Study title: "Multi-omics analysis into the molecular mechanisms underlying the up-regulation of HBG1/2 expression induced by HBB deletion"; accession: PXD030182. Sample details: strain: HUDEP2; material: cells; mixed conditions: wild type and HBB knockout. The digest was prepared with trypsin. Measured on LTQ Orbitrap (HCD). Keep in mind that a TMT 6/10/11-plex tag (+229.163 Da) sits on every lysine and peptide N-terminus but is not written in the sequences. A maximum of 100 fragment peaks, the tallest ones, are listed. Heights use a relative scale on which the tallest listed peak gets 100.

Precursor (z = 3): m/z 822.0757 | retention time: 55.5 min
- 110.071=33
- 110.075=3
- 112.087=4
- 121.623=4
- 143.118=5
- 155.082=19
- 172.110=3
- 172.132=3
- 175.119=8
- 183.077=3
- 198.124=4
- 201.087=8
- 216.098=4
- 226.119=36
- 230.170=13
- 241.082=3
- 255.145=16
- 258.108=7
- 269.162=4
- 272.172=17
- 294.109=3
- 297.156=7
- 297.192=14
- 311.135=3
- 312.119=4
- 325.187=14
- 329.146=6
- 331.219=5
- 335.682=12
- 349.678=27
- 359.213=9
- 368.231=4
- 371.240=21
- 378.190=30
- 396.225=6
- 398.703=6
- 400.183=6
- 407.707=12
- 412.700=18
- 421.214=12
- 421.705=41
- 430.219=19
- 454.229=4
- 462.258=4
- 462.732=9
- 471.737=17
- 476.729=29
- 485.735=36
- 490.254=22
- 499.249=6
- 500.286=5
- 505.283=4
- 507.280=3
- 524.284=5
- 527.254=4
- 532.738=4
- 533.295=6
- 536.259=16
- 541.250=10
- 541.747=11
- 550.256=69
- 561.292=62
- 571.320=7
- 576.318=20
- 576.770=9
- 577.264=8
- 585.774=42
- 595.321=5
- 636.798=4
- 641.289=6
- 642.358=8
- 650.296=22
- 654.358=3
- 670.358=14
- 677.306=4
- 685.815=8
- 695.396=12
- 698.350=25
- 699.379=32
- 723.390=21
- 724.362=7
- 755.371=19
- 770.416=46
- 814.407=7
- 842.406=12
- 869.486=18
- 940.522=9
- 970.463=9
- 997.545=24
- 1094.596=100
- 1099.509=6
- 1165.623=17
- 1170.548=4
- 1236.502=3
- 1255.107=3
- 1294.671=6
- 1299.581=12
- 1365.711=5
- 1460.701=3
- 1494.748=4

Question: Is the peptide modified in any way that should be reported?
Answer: Nope.

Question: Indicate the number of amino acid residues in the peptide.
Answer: 23 residues in total.

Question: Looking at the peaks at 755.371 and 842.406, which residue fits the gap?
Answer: The two peaks differ by 87.035; this matches serine (S), residue mass 87.032.

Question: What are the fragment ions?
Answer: imm. H at 110.071, imm. R-NH3 at 112.087, internal PG at 155.082, y1 at 175.119, internal EA-H2O at 183.077, internal EA at 201.087, internal SQ at 216.098, internal APG at 226.119, cleaved tag at 230.170, y2-NH3 at 255.145, internal QE at 258.108, y2 at 272.172, internal APGA at 297.156, internal QEA-H2O at 311.135, internal PGAV at 325.187, internal QEA at 329.146, a1 at 331.219, b4(2+) at 349.678, b1 at 359.213, y3 at 371.240, b5(2+) at 378.190, internal PGAVA at 396.225, b6-H2O(2+) at 412.700, b6(2+) at 421.705, a2 at 462.258, b7-H2O(2+) at 476.729, b7(2+) at 485.735, b2 at 490.254, y4 at 500.286, a3 at 533.295, b8-H2O(2+) at 541.250, b8-NH3(2+) at 541.747, b8(2+) at 550.256, b3 at 561.292, y5 at 571.320, b9-H2O(2+) at 576.770, b9-NH3(2+) at 577.264, b9(2+) at 585.774, b10-H2O(2+) at 641.289, y6 at 642.358, b10(2+) at 650.296, a4 at 670.358, b11-NH3(2+) at 677.306, b11(2+) at 685.815, b4 at 698.350, y7 at 699.379, b5 at 755.371, y8 at 770.416, a6 at 814.407, b6 at 842.406, y9 at 869.486, y10 at 940.522, b7 at 970.463, y11 at 997.545, y12 at 1094.596, b8 at 1099.509, y13 at 1165.623, b9 at 1170.548, y14 at 1294.671, b10 at 1299.581, y15 at 1365.711, y16 at 1494.748

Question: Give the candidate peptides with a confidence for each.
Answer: EMAHGSQEAEAPGAVAGAAEVPR
Estimated confidence: secure, 99%